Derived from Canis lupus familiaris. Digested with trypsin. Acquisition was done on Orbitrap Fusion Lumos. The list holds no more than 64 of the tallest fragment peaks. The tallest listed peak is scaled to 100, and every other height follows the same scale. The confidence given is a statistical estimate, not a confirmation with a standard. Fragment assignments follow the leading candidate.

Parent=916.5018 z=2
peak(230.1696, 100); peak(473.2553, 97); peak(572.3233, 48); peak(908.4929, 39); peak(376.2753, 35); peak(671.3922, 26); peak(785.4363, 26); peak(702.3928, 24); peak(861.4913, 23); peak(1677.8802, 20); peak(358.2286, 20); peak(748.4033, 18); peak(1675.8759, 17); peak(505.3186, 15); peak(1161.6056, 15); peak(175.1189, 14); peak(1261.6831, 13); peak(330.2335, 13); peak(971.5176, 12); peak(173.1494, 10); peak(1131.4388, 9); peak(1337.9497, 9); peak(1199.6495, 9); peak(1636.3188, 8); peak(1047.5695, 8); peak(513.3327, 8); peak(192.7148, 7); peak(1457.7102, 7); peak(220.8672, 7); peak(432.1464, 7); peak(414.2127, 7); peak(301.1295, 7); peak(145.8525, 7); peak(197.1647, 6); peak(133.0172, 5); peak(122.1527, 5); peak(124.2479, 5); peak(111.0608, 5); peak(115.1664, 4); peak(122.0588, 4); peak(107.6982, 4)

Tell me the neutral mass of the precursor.
(m/z − 1.00728) × 2 = 1830.989 Da.

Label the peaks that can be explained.
376.2753	y1 +K(tmt)
505.3186	y2 +E
748.4033	y4 +NE
861.4913	y5 +L
1047.5695	y6 +W
1161.6056	y7 +N
358.2286	b1 +(tmt)-Q
473.2553	b2 +D
572.3233	b3 +V
671.3922	b4 +V
785.4363	b5 +N
971.5176	b6 +W
330.2335	a1
301.1295	int NW
414.2127	int NWL
230.1696	whole tag

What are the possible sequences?
#1 (tmt)-QDVVNWLNEEK(tmt) (99%)